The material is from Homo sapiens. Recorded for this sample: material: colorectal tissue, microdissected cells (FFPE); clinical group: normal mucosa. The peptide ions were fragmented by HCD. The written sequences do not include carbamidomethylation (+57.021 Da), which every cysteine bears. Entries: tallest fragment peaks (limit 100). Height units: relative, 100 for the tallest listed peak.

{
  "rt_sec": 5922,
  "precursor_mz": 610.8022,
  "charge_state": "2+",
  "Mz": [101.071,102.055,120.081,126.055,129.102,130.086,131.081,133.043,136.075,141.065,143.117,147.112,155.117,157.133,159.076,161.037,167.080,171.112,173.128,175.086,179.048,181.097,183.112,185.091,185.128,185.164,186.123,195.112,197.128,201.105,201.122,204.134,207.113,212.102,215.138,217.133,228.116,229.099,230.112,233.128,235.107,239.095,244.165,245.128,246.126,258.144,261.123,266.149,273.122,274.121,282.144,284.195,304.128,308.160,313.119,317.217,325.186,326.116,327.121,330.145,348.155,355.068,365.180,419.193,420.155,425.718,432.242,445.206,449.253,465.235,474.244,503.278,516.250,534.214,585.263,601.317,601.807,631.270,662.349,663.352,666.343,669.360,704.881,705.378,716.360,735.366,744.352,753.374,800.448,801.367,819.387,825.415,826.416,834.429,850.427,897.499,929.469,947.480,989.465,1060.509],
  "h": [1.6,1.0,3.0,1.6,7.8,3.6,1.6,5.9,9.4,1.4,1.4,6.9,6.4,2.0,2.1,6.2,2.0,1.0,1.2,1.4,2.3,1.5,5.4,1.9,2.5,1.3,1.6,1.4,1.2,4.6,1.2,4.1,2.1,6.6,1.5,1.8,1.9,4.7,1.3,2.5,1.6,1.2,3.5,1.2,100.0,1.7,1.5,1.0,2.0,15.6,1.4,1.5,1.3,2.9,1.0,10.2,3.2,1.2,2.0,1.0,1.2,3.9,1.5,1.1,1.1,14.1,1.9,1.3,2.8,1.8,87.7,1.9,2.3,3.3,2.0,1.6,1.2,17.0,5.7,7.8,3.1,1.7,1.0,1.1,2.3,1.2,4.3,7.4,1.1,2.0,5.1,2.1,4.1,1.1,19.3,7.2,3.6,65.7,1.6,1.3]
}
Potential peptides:
1) CIPPSYADLGK: 99%
Mods: only the fixed ones | Chemical formula: C54H85N13O17S | Precursor mass error: -0.7 ppm | Bonds covered: 9 of 10 | Species: Homo sapiens | Neutral mass: 1219.590 Da
Interpreted peaks: a2 246.126 | y9^2 474.244 | y9 947.480 | y8 850.427 | internal PPSYAD 631.270 | b2 274.121 | y8^2 425.718 | y3 317.217 | imm. Y 136.075 | y1-H2O 129.102 | y7 753.374 | y1 147.112 | a1 133.043 | y2 204.134 | y9-H2O 929.469 | y1-NH3 130.086 | internal PSYAD 534.214 | y6 666.343 | internal YA-CO 207.113 | internal PS-H2O 167.080 | y4 432.242 | y5 503.278 | internal PS 185.091 | y9-H2O^2 465.235 | internal YA 235.107 | y2-H2O 186.123 | internal LG-CO 143.117 | internal PP 195.112 | internal PPS 282.144 | internal PPSY 445.206 | internal PSY 348.155 | y7-H2O 735.366 | internal PSYA 419.193 | internal LG 171.112 | internal PSY-H2O 330.145